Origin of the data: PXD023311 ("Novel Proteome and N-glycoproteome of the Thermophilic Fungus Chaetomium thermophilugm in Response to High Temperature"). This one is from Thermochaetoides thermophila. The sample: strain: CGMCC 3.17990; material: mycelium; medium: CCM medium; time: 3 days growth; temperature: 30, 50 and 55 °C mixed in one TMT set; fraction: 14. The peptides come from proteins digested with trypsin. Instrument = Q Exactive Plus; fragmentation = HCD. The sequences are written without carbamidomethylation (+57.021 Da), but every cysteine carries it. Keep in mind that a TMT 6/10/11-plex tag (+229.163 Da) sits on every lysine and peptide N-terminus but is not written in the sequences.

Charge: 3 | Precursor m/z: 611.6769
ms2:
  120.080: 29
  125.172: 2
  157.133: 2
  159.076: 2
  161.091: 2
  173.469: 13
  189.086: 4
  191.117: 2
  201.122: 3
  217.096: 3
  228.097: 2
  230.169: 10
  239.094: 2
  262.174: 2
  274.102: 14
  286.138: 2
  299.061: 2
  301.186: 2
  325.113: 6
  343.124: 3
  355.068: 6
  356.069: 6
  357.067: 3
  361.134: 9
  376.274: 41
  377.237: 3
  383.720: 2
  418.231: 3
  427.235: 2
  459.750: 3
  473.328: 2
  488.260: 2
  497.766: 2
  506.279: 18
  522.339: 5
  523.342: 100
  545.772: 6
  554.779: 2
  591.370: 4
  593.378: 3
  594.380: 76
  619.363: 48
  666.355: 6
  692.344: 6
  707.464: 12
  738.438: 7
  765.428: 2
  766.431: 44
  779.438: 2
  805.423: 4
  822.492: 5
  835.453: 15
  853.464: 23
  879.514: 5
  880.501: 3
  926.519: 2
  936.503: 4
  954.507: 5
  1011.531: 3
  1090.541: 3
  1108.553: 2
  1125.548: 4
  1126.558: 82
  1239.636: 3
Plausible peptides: {"FELFSTGDLAFK": "99%"}
Chemical formula: C82[13C]8H135N15[15N]2O23; Explained intensity: 83%; Cleavages seen: 11 of 11; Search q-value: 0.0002; From protein: nitric oxide dioxygenase (CTHT_0058780, G0SCY1); Protein positions: 402-413; Species: Chaetomium thermophilum; Observed mass: 1832.009 Da; Order not fixed by the main ion series: none
Annotated peaks:
* 120.08 = Imm-F
* 159.08 = internal TG
* 161.09 = internal ST-28
* 189.09 = internal ST
* 230.17 = intact tag
* 262.17 = y2^2
* 274.10 = internal TGD
* 286.14 = internal GDL
* 361.13 = internal STGD
* 376.27 = y1
* 377.24 = b1
* 506.28 = b2
* 523.34 = y2
* 591.37 = a3
* 594.38 = y3
* 619.36 = b3
* 707.46 = y4
* 738.44 = a4
* 766.43 = b4
* 822.49 = y5
* 835.45 = b5-18
* 853.46 = b5
* 879.51 = y6
* 926.52 = a6
* 936.50 = b6-18
* 954.51 = b6
* 1011.53 = b7
* 1108.55 = b8-18
* 1126.56 = b8
* 1239.64 = b9
Looks chimeric with: FGEEIFTIGGTYLR (3+), giving y6 666.36, b4 692.34, y7 779.44, b5 805.42